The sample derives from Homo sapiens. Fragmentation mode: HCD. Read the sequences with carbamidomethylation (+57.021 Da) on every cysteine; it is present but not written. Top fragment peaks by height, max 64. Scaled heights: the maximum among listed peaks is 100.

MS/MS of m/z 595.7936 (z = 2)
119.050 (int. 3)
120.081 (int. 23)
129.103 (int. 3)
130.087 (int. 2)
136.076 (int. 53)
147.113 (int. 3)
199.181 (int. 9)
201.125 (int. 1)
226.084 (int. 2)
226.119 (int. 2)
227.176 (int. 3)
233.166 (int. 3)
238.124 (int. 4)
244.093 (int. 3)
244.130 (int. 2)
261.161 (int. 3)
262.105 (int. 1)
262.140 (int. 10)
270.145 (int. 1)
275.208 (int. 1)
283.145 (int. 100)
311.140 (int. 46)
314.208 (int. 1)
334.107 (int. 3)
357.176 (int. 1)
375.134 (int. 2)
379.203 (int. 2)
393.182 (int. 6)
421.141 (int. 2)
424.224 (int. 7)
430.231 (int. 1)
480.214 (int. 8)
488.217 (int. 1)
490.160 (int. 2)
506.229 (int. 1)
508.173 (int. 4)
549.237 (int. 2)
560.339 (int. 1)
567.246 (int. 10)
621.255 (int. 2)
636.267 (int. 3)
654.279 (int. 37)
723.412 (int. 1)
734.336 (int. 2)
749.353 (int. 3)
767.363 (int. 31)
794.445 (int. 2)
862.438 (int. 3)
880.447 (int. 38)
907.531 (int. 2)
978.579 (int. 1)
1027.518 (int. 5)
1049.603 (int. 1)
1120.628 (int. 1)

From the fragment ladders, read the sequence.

Taking the precursor at m/z 595.7936 with its charge of 2+, we get a neutral mass of 1189.573 Da.

y series, read from the C-terminus, beginning at water plus a proton (19.018):
y1 147.113: +128.095 = K
y2 262.140: +115.027 = D
y3 393.182: +131.042 = M
y4 480.214: +87.032 = S
y5 567.246: +87.032 = S
y6 654.279: +87.033 = S
y7 767.363: +113.084 = L/I
y8 880.447: +113.084 = L/I
y9 1027.518: +147.071 = F
Step from the final y ion to the whole peptide (MH+): 163.06 = Y

b-ion ladder, read starting at the N-terminus, from a single proton (1.007):
b2 311.140: +310.133 = possibly F + Y
b3 424.224: +113.084 = L/I

The peptide assignment is YFLLSSSMDK, for which the calculated mass is 1189.569 Da. Note that the steps do not separate L from I.

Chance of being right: 0.99
Fragment ions: [(120.081, "immonium F"), (129.103, "y1-H2O"), (130.087, "y1-NH3"), (136.076, "immonium Y"), (147.113, "y1"), (199.181, "int(LL-CO)"), (201.125, "int(LS)"), (227.176, "int(LL)"), (233.166, "int(FL-CO)"), (244.093, "int(SSS-H2O)"), (244.130, "y2-H2O"), (261.161, "int(FL)"), (262.105, "int(SSS)"), (262.140, "y2"), (283.145, "a2"), (311.140, "b2"), (314.208, "int(LLS)"), (334.107, "int(SMD)"), (393.182, "y3"), (421.141, "int(SSMD)"), (424.224, "b3"), (480.214, "y4"), (549.237, "y5-H2O"), (567.246, "y5"), (636.267, "y6-H2O"), (654.279, "y6"), (749.353, "y7-H2O"), (767.363, "y7"), (862.438, "y8-H2O"), (880.447, "y8"), (1027.518, "y9")]